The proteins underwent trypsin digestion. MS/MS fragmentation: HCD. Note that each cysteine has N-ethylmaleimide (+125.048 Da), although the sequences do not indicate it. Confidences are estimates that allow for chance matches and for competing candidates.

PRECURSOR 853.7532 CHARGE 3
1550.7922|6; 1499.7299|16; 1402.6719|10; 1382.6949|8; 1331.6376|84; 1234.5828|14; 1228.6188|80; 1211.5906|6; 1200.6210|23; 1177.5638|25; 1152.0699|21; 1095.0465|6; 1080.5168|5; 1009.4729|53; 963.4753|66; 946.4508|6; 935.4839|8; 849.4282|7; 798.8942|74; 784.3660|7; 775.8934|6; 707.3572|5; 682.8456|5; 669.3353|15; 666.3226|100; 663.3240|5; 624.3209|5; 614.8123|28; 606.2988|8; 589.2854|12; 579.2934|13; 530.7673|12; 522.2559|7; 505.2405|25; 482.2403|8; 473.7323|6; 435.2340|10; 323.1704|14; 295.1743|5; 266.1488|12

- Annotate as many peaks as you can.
  666.3226 (y12(2+)), 1331.6376 (y12), 1228.6188 (b13), 798.8942 (y15(2+)), 963.4753 (b10), 1009.4729 (y8), 614.8123 (b13(2+)), 1177.5638 (y10), 505.2405 (y8(2+)), 1200.6210 (a13), 1152.0699 (y22(2+)), 1499.7299 (y14), 669.3353 (y5), 1234.5828 (y11), 323.1704 (int PAPG), 579.2934 (b12(2+)), 530.7673 (b11(2+)), 266.1488 (int PPA), 589.2854 (y10(2+)), 435.2340 (y3), 1402.6719 (y13), 935.4839 (a10), 1382.6949 (b15), 482.2403 (b10(2+)), 784.3660 (y6), 522.2559 (b11-NH3(2+)), 849.4282 (b9), 946.4508 (b10-NH3), 1211.5906 (b13-NH3), 1095.0465 (y20(2+)), 775.8934 (b17(2+)), 1550.7922 (b17), 473.7323 (b10-NH3(2+)), 624.3209 (b7), 1080.5168 (y9), 682.8456 (b15-H2O(2+))

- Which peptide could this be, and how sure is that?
  GAQGGPRPQNPPAPGPAPQDAYPYR (99%)

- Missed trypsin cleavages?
  No, none.

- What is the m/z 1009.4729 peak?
  m/z 1009.4729, ion y8, the last 8 residues (PQDAYPYR), charge 1+.